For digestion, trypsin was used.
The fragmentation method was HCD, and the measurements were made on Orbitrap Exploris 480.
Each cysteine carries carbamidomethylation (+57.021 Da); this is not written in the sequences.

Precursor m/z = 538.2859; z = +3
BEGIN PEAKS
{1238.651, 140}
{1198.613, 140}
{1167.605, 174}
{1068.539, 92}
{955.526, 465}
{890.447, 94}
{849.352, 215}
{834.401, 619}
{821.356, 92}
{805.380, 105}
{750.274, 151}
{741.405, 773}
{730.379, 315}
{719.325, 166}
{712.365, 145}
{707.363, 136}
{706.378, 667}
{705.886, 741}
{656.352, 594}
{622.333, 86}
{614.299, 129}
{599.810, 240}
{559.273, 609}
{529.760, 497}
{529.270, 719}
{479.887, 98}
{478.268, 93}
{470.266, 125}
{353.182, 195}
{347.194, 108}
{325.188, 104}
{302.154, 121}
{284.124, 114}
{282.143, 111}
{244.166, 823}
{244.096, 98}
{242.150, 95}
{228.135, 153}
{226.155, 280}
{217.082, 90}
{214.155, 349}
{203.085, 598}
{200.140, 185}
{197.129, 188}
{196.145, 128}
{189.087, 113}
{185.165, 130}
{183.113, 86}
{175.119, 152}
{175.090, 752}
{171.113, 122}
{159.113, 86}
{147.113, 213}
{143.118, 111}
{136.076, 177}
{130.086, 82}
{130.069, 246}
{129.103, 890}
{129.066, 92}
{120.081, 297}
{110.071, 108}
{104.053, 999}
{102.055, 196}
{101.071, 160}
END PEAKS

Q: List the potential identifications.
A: MAVLNEPKPYPEPK
Probability correct: 0.99

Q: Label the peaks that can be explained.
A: M immonium = 104.05; y1-H2O = 129.10; y2 = 244.17; y13²⁺ = 741.41; a2 = 175.09; y12²⁺ = 705.89; b2 = 203.09; y11²⁺ = 656.35; y8 = 955.53; y6 = 730.38; y2-H2O = 226.16; y10²⁺ = 599.81; y1 = 147.11; E immonium = 102.06; LN-CO internal = 200.14; Y immonium = 136.08; LN internal = 228.14; y6-H2O = 712.37; y10 = 1198.61; y4 = 470.27; AV internal = 171.11; b3 = 302.15; AV-CO internal = 143.12; NE internal = 244.10; y8²⁺ = 478.27; y1-NH3 = 130.09